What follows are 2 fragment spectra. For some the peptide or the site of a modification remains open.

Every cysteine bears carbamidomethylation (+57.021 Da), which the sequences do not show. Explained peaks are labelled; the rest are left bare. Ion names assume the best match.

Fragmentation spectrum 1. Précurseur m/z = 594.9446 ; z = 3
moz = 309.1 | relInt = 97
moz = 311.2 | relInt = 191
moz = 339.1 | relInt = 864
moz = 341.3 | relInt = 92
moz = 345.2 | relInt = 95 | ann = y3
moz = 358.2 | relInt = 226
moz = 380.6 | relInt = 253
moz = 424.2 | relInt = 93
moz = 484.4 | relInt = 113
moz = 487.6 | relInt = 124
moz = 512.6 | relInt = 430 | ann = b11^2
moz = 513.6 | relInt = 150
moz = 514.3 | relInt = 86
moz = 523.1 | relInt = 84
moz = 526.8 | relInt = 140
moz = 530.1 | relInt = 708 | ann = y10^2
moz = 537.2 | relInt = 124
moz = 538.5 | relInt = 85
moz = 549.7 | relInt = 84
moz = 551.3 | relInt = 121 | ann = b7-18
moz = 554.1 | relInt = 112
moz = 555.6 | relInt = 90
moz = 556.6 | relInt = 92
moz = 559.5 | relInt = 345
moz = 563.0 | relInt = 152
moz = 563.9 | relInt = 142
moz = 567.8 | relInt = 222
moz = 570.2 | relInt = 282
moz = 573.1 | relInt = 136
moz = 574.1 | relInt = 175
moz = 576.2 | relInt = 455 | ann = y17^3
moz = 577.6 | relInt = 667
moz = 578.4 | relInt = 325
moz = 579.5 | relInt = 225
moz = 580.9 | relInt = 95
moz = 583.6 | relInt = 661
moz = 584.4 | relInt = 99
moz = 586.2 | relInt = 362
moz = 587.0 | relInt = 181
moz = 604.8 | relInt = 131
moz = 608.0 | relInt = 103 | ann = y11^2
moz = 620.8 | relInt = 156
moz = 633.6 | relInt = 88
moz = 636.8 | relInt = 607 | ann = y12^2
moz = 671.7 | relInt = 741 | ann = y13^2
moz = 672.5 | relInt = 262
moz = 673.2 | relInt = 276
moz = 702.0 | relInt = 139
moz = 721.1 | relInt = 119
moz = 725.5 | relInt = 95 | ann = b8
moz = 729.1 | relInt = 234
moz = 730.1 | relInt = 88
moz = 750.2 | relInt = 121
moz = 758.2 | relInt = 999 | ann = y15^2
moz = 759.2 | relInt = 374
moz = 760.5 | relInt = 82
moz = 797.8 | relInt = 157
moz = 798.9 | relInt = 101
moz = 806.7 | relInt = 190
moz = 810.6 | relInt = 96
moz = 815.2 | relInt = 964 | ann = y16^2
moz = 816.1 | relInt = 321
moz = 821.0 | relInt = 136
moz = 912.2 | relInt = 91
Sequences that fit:
1. GPNGDAGRP[+15.9949]GEPGLM[+15.9949]GP[+15.9949]R (0.60)
2. GPNGDAGRP[+15.9949]GEP[+15.9949]GLM[+15.9949]GPR (0.25)
3. GPNGDAGRP[+15.9949]GEP[+15.9949]GLMGP[+15.9949]R (0.10)
The site of the modification is ambiguous.

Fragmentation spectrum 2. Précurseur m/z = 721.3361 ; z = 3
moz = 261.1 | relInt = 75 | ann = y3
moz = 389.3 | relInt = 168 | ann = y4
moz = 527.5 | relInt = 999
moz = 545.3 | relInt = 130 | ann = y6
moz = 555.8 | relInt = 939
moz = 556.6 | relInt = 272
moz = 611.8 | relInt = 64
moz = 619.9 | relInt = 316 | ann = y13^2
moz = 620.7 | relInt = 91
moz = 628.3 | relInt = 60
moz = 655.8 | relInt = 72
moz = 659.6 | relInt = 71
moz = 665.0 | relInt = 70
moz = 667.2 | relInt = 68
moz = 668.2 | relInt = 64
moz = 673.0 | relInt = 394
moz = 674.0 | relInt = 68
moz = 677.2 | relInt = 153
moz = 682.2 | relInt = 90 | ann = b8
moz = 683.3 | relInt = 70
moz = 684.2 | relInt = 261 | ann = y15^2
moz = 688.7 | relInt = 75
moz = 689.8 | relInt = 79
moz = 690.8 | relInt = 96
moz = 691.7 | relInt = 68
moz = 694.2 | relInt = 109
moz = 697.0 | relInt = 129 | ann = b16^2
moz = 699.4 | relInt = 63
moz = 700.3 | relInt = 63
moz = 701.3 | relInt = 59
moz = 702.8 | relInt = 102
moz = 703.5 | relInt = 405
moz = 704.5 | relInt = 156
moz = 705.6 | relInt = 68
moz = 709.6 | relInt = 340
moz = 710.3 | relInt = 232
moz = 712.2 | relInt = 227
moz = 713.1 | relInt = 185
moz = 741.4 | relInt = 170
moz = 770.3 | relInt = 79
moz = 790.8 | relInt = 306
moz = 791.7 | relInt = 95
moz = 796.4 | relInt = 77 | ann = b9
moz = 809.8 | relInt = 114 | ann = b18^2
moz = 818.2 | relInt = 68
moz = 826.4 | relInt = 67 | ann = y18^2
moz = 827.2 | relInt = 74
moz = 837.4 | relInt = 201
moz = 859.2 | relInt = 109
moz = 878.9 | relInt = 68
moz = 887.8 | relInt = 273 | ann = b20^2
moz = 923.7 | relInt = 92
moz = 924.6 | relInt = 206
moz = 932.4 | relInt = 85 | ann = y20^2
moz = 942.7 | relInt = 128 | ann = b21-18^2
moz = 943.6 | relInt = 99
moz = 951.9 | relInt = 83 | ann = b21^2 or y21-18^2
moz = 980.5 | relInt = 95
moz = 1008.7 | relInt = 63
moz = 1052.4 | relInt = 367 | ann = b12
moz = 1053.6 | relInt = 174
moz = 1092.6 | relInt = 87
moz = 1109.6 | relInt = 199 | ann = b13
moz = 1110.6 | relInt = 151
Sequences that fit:
1. GAP[+15.9949]GPDGNNGAQGP[+15.9949]P[+15.9949]GPQGVQGGK (0.70)
2. GAPGP[+15.9949]DGNNGAQGP[+15.9949]P[+15.9949]GPQGVQGGK (0.20)
The site of the modification is ambiguous.

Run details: Sample source (organism): Homo sapiens. Integrin-associated adhesion complexes were isolated from HER2-positive BT474 breast cancer cells plated on different extracellular matrix substrates (fibronectin, collagen, latency-associated peptide) and analysed by proteomics. The study relates to adhesion and receptor trafficking in the context of trastuzumab response, with repeated independent experiments each run as several fractions. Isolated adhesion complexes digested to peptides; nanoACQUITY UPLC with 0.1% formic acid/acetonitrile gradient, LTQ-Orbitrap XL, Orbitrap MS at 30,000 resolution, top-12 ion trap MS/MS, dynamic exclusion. Fragment tolerance: 0.5 m/z.